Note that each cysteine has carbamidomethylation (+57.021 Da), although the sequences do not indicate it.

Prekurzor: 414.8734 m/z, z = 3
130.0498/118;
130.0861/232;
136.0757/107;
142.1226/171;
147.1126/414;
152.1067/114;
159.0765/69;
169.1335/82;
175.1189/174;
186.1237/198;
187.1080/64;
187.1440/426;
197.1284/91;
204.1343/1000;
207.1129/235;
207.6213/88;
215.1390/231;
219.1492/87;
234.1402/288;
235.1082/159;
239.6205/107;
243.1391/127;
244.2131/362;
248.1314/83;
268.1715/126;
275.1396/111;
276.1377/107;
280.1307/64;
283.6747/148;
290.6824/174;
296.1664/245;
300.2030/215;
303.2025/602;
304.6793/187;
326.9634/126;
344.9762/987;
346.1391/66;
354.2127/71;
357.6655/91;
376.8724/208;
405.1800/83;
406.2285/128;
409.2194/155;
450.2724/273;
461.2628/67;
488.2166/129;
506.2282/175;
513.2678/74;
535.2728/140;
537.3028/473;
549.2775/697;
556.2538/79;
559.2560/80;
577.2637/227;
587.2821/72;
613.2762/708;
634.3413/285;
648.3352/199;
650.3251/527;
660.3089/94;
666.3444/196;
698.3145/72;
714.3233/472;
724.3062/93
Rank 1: M[+15.9949]KETAESFVGK (99%)
Elemental formula: C53H87N13O19S | Calculated monoisotopic mass: 1241.5962 Da | Precursor error: +1.8 ppm | Bond coverage: 9 of 10 | Species: Entamoeba histolytica | Neutral mass: 1241.598 Da
Assignments: 204.1343 is y2+, 303.2025 is y3+, 537.3028 is y5+, 147.1126 is y1+, 450.2724 is y4+, 130.0861 is y1-NH3+, 577.2637 is b5+, 648.3352 is y6-H2O+, 186.1237 is y2-H2O+, 666.3444 is y6+, 506.2282 is b4+, 488.2166 is b4-H2O+, 152.1067 is y3++, 276.1377 is b2+, 405.1800 is b3+, 559.2560 is b5-H2O+, 513.2678 is b5-CH4SO+, 280.1307 is b5-H2O++, 187.1080 is y2-NH3+

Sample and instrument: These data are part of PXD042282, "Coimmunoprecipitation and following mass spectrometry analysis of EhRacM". Sample organism: Entamoeba histolytica HM-1:IMSS. The sample: strain: HM-1:IMSS; material: trophozoites; genotype: HA-EhRacM overexpression; treatment: DSP crosslinking; medium: BIS medium; extract: anti-HA co-immunoprecipitation eluate. enzyme=trypsin. MS/MS acquired on Orbitrap Fusion Lumos.